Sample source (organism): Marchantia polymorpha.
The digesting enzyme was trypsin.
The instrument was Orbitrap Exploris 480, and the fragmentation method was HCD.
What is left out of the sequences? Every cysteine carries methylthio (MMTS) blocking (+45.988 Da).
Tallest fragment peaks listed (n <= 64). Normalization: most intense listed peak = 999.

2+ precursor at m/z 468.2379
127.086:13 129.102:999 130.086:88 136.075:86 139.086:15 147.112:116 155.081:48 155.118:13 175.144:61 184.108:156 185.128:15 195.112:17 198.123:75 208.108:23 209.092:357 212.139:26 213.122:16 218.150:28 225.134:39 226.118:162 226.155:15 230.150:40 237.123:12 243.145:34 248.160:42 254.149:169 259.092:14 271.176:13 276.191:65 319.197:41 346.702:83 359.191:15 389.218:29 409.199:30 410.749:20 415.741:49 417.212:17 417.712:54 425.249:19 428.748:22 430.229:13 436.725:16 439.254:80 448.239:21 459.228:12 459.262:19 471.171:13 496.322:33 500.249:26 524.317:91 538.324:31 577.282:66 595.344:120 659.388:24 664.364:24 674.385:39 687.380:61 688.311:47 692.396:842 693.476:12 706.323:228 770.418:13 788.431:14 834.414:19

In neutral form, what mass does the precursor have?
Computed: 934.461 Da. Method: (m/z − 1.00728) × 2.

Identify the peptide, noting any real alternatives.
TKEEETAK
Confidence: 99%

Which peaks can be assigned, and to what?
y1+ at 147.112, y2+ at 218.150, y3+ at 319.197, y4+ at 448.239, y5+ at 577.282, y6+ at 706.323, y7+ at 834.414, y7++ at 417.712, b2+ at 230.150, b3+ at 359.191, y1-H2O+ at 129.102, y1-NH3+ at 130.086, y4-H2O+ at 430.229, y6-H2O+ at 688.311, y7-NH3++ at 409.199, b2-H2O+ at 212.139, b2-NH3+ at 213.122, parent-H2O++ at 459.228

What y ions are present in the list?
y1, y2, y3, y4, y5, y6 and y7.

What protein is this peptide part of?
RRM domain-containing protein (AXG93_412s1230, A0A176VMV3), residues 570 to 577; the same sequence is also encoded elsewhere (other genes: 1).